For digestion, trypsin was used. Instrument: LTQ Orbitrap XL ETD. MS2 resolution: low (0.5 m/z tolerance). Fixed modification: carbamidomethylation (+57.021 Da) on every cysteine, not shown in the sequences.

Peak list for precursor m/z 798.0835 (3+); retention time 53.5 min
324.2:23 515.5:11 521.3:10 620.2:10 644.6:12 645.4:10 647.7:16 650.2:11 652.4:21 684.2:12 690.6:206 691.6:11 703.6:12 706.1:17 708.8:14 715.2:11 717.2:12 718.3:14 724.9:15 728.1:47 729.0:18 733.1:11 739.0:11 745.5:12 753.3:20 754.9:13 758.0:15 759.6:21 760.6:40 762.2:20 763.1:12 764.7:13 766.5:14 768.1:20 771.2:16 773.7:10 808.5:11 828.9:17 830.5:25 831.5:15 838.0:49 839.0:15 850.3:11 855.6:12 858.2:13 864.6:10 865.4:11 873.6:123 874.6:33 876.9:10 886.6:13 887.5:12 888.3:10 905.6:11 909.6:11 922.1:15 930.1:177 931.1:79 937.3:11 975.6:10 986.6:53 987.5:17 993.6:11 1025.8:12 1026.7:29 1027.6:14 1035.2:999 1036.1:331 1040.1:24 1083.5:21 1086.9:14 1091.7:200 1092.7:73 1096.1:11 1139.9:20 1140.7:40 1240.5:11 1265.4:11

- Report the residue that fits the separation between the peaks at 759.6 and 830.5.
  The separation is 70.9, consistent with alanine (A) at residue mass 71.0.

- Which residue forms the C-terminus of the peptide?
  K, that is, lysine.

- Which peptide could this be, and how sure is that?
  #1 LPLPILAEEEEEAQANSSRPAK: 99%

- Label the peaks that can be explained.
  y_19++ = 1035.2, y_19+++ or a_7 = 690.6, y_20++ = 1091.7, y_17++ = 930.1, y_16++ = 873.6, y_18++ = 986.6, y_15++ = 838.0, y_20+++ = 728.1, y_21+++ = 760.6, y_8 = 830.5, b_3 = 324.2, y_7 = 759.6, y_21++ = 1139.9, y_8 iso1 = 831.5